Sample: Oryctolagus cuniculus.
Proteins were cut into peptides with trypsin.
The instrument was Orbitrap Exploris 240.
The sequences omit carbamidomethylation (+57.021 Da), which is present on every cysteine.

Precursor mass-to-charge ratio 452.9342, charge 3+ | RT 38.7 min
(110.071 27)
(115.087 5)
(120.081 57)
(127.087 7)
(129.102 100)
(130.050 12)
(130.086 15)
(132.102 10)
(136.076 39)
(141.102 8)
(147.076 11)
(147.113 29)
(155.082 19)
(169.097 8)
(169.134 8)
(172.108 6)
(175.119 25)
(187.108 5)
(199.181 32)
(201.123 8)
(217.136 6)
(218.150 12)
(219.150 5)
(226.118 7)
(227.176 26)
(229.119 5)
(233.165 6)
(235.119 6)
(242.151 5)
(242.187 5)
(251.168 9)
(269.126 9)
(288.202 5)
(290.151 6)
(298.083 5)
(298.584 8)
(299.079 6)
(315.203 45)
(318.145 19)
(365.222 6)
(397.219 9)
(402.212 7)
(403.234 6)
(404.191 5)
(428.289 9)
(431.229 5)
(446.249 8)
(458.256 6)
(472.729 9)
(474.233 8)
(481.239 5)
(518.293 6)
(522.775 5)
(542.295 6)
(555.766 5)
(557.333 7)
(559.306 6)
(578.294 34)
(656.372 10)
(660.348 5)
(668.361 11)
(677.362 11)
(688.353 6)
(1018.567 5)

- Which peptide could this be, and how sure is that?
  LKPGYLQELPAK (0.99)

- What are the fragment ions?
  129.102 y1-18, 130.086 y1-17, 136.076 immonium Y, 147.113 y1, 201.123 y2-17, 218.150 y2, 242.187 b2, 315.203 y3, 318.145 int(PGY), 428.289 y4, 431.229 int(PGYL), 542.295 b5-17, 557.333 y5, 668.361 y6-17, 1018.567 y9

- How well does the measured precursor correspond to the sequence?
  Compared with the calculated m/z (452.9344), the error amounts to -0.4 ppm.

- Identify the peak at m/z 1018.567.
  The identity of the m/z 1018.567 peak is y9: the last 9 residues (GYLQELPAK), charge 1+.

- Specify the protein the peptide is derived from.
  Glutathione S-transferase (GSTM2, G1TNI4), residues 123 to 134.